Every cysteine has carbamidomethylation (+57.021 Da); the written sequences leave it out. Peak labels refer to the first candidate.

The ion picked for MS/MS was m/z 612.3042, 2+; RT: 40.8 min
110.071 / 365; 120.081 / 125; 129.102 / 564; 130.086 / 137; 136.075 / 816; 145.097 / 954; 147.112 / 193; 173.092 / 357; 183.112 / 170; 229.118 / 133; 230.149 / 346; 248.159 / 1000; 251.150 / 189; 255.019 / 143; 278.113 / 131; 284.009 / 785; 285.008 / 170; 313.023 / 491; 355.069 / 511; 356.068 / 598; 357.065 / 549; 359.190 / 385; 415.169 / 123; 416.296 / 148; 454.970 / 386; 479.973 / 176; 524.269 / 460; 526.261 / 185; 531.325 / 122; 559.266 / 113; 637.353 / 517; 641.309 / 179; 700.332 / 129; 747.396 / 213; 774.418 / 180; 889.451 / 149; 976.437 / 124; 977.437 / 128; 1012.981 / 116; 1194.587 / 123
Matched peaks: y1 = 147.11, y2 = 248.16, y4 = 524.27, y5 = 637.35, y6 = 774.42, y8++ = 526.26, b2 = 173.09, b6 = 700.33, y1-H2O = 129.10, y1-NH3 = 130.09, y2-H2O = 230.15, y3-H2O = 359.19, a2 = 145.10, internal-HL = 251.15, internal-YN = 278.11, internal-YNH = 415.17, imm H = 110.07, imm F = 120.08, imm Y = 136.08
Candidates, best first:
1. TAYNHLFETK (0.99)
PTMs: none | Monoisotopic mass: 1222.5982 Da | Order taken from the database: T1-A2, Y3-N4, F7-E8

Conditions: Sample species: Homo sapiens. Method used for fragmentation: HCD.